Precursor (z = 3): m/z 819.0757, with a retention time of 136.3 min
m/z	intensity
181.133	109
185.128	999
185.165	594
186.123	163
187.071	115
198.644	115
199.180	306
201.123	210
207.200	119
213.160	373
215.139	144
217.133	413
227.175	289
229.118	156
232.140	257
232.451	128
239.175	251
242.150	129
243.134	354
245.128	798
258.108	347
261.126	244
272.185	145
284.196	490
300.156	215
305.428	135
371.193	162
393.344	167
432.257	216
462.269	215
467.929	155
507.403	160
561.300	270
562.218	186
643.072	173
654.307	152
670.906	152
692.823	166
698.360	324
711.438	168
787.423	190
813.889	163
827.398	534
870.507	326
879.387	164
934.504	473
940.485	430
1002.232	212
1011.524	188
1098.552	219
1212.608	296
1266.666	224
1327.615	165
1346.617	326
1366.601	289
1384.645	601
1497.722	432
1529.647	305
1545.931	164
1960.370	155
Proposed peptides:
  IAVLGDM[Oxidation]LELGDNSAIEHESIGR (99%)
Mods: oxidation on M7
Calculated monoisotopic mass: 2454.2061 Da
Protein: UDP-N-acetylmuramoyl-tripeptide--D-alanyl-D-alanine ligase (murF, Q8KGD0)
Location: 376-398
Residues whose order the peaks leave open: I1-A2, L4-L8, S20-I21, G22-R23
What each peak is: 185.128 -> b(2), 232.140 -> y(2), 284.196 -> b(3), 300.156 -> int ELG, 432.257 -> y(4), 561.300 -> y(5), 692.823 -> y(13) 2+, 698.360 -> y(6), 813.889 -> y(15) 2+, 827.398 -> y(7), 940.485 -> y(8), 1011.524 -> y(9), 1098.552 -> y(10), 1212.608 -> y(11), 1327.615 -> y(12), 1384.645 -> y(13), 1497.722 -> y(14)

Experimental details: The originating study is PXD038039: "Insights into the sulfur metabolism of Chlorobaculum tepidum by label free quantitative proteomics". The sample under study is from Chlorobaculum tepidum TLS. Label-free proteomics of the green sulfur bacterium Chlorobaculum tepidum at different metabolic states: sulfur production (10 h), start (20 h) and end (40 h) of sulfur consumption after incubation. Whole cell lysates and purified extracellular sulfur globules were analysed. Sample conditions: material: whole cell lysate; time: 20 hours post incubation. The proteins underwent trypsin digestion. The spectra were recorded with HCD fragmentation.